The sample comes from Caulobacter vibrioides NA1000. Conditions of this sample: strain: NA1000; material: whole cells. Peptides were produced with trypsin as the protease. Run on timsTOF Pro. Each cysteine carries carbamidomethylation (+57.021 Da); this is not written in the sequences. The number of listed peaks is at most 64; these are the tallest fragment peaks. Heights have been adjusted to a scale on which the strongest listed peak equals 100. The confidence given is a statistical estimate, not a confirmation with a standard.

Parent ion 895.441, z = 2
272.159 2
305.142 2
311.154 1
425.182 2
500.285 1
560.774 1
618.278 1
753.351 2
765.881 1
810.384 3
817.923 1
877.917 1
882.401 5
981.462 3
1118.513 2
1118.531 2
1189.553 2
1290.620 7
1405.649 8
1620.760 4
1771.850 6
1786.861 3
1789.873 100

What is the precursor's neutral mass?
1788.867 Da. Working: subtract the proton mass 1.00728 from the m/z, then multiply by 2.

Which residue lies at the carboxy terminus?
That is arginine (R).

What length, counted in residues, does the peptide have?
The peptide has 16 residues.

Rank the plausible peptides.
#1 GITIN(+0.98)TAHVEYETANR (prob. 0.98)

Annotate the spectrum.
precursor: 1789.873
y12: 1405.649
y11: 1290.620
y7: 882.401
y8: 981.462
y14^2+: 810.384
y6: 753.351
y9: 1118.531
y10: 1189.553
b3: 272.159

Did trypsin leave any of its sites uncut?
No, none.